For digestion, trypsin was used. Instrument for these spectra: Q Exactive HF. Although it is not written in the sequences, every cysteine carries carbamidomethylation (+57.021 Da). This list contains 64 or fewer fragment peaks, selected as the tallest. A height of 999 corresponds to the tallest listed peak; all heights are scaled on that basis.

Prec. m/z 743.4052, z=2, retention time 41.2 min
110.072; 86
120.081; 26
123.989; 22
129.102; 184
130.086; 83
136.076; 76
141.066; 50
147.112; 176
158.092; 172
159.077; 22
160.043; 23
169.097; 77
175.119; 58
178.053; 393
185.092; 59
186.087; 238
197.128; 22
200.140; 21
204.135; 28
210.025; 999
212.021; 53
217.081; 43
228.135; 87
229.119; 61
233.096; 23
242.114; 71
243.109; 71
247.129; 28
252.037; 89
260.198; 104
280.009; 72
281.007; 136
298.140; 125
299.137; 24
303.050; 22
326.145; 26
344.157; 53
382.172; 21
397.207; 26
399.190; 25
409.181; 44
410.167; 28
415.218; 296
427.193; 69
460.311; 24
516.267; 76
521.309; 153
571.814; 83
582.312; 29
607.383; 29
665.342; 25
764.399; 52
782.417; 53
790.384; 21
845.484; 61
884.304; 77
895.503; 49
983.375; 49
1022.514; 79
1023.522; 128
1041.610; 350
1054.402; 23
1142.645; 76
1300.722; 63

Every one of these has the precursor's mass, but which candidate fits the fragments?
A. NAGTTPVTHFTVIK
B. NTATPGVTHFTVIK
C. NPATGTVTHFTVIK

Which one? A, NAGTTPVTHFTVIK.

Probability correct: 0.99
Assignments: [(147.112, "y1 +K"), (260.198, "y2 +I"), (460.311, "y4 +TV"), (607.383, "y5 +F"), (845.484, "y7 +TH"), (1041.610, "y9 +PV"), (521.309, "y9^2+"), (1142.645, "y10 +T"), (1300.722, "y12 +GT"), (186.087, "b2 +NA"), (243.109, "b3 +G"), (344.157, "b4 +T"), (129.102, "y1-18"), (130.086, "y1-17"), (326.145, "b4-18"), (427.193, "b5-18"), (158.092, "a2"), (110.072, "imm(H)"), (120.081, "imm(F)")]